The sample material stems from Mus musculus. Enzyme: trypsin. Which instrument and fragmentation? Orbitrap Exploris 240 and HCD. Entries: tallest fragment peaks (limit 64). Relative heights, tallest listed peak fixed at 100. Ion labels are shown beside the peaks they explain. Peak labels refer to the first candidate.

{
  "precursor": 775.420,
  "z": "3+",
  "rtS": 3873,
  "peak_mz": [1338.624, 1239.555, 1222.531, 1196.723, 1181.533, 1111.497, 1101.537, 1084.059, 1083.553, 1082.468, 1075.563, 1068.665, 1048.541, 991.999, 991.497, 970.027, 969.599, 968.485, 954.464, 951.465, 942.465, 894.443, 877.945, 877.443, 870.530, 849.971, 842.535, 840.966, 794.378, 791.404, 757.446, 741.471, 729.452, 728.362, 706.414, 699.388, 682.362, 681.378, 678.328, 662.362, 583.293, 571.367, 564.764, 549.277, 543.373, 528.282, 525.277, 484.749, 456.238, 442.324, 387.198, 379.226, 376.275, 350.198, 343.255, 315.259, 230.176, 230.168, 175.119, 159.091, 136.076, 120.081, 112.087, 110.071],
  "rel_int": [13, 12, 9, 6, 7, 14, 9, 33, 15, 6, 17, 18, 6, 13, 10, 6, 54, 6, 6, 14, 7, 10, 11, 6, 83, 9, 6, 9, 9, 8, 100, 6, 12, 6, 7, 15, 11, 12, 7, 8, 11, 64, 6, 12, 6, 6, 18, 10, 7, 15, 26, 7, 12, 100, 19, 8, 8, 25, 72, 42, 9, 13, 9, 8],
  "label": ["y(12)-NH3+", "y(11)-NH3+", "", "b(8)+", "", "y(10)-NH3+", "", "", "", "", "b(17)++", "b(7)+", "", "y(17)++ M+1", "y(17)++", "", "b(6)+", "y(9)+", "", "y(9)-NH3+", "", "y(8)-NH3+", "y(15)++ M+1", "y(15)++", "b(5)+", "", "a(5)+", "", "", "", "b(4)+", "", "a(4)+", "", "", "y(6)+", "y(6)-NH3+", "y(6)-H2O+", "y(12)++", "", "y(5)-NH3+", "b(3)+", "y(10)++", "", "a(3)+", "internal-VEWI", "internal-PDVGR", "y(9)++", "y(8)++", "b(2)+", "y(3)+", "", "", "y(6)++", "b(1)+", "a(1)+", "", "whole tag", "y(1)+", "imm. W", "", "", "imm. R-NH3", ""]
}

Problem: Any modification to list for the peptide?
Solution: Yes. Reportable: a TMT 6/10/11-plex tag on the N-terminus and carbamidomethylation on C9.

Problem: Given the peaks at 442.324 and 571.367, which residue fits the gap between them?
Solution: The distance between the peaks is 129.043, which fits the residue mass of glutamate (E), 129.043.

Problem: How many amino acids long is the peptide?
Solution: 18 residues in total.

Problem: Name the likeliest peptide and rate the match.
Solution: (+229.16)-LVEWIVVQC(+57.02)GPDVGRPDR (high)

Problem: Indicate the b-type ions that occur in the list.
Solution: b1, b2, b3, b4, b5, b6, b7, b8 and b17.

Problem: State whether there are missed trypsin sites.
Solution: Missed cleavages: none.

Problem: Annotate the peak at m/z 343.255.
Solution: The identity of the m/z 343.255 peak is b(1)+: the first residue (L), charge 1+.